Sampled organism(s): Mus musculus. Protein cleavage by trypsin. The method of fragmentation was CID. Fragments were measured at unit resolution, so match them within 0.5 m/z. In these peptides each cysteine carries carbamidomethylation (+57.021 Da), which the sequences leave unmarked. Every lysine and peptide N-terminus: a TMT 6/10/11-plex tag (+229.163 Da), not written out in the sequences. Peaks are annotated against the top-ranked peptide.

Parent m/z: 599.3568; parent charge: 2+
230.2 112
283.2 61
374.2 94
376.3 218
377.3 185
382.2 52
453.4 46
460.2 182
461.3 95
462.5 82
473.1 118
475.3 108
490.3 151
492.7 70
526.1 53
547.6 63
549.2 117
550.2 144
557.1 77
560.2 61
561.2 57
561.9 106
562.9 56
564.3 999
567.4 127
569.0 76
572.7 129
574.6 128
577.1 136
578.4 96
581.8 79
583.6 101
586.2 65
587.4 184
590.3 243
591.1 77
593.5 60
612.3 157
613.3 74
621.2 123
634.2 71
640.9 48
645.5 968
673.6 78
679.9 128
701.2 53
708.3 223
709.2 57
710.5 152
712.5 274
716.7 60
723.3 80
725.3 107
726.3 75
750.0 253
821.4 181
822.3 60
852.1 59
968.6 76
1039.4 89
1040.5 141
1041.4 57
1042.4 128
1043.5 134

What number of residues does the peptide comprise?
The peptide has 7 residues.

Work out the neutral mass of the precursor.
1196.699 Da, where the mass equals 2 times (m/z − 1.00728).

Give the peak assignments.
376.3 [y1 +K], 564.3 [y3 +GM], 621.2 [y4 +G], 708.3 [y5 +S], 821.4 [y6 +L], 490.3 [b2 +FL], 577.1 [b3 +S], 634.2 [b4 +G], 549.2 [a3], 590.3 [p-H2O++], 709.2 [y5 isotope]

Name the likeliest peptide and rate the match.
{"FLSGGMK": 0.95}

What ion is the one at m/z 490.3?
The ion b2 accounts for m/z 490.3: the first 2 residues (FL), charge 1+.